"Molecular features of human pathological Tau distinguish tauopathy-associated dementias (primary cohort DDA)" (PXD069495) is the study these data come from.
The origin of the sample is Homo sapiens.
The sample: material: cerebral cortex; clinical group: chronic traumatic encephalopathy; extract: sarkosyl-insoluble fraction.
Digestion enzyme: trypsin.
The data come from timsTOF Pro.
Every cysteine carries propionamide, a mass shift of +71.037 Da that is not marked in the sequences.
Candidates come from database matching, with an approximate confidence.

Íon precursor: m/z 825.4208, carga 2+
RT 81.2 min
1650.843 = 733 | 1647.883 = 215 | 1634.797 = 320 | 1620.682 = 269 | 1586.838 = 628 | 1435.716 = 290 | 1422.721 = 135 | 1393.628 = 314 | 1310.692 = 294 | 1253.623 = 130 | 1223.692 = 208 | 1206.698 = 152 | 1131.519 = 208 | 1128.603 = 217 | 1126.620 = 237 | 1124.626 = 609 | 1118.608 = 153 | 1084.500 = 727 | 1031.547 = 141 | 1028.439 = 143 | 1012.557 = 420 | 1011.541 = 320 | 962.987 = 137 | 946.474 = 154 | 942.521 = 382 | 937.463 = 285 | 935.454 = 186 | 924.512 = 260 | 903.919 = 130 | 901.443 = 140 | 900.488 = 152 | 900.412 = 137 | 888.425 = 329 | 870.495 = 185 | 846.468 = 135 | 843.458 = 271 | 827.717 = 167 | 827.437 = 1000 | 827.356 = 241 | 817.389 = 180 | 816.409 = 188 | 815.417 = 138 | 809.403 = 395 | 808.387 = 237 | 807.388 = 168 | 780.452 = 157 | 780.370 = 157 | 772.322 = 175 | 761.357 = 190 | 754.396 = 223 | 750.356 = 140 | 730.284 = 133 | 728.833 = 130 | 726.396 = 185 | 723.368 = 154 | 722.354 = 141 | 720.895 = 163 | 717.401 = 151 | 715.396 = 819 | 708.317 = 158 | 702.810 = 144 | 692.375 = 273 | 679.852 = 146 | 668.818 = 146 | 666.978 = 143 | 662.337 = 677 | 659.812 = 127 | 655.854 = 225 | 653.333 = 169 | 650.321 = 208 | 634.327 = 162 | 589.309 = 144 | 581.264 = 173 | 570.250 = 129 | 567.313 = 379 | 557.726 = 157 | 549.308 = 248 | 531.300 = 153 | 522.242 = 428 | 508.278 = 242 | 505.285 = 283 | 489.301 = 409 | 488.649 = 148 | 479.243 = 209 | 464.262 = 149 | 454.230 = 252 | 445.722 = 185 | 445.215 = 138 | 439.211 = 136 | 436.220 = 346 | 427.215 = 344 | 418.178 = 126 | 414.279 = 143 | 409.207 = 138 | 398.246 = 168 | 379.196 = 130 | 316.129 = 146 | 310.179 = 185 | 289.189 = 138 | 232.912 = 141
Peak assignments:
y6 715.40
b4 522.24
y4 489.30
y8 942.52
y7 843.46
y8-H2O 924.51
y9 1128.60
precursor-H2O++ 816.41
b7 935.45
b6 807.39
b5 708.32
y11 1422.72
Sequences that fit:
- NLFM(+15.99)WVQPEITQK - 99%
Modifications: oxidation on M4; Monoisotopic mass: 1648.8283 Da; Cleavages seen: 6 of 12; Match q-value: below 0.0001; Protein match: GRAM domain-containing protein 4 (GRAMD4, Q6IC98); Location: 325-337; Species: Homo sapiens; Precursor neutral mass: 1648.827 Da